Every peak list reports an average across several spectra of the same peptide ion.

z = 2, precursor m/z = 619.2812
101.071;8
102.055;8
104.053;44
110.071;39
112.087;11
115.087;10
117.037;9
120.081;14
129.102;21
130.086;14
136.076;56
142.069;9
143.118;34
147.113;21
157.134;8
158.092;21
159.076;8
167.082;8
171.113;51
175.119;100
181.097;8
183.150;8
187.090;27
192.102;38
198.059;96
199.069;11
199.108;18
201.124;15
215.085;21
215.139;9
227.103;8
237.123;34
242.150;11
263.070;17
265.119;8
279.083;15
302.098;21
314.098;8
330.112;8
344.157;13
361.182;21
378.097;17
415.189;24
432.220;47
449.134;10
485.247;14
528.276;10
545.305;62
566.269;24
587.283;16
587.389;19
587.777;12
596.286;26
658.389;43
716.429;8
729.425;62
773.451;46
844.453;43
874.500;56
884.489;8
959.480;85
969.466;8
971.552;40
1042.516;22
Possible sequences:
1. M[+15.9949]MDDALLAGER (50%)
2. MM[+15.9949]DDALLAGER (50%)
Assignments (first sequence): immonium E = 102.055 | immonium M = 104.053 | immonium R-NH3 = 112.087 | y1-NH3 = 158.092 | y1 = 175.119 | b2-CH4SO = 215.085 | int LAG = 242.150 | b2 = 279.083 | int DDA = 302.098 | b3-CH4SO = 330.112 | y3-NH3 = 344.157 | y3 = 361.182 | int DDAL = 415.189 | y4 = 432.220 | y5-NH3 = 528.276 | y5 = 545.305 | precursor-CH4SO++ = 587.283 | precursor-CH4SO++ iso1 = 587.777 | y6 = 658.389 | y7 = 729.425 | y8 = 844.453 | y9 = 959.480

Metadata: Material from Escherichia coli was analysed. For these spectra the fragmentation method was HCD.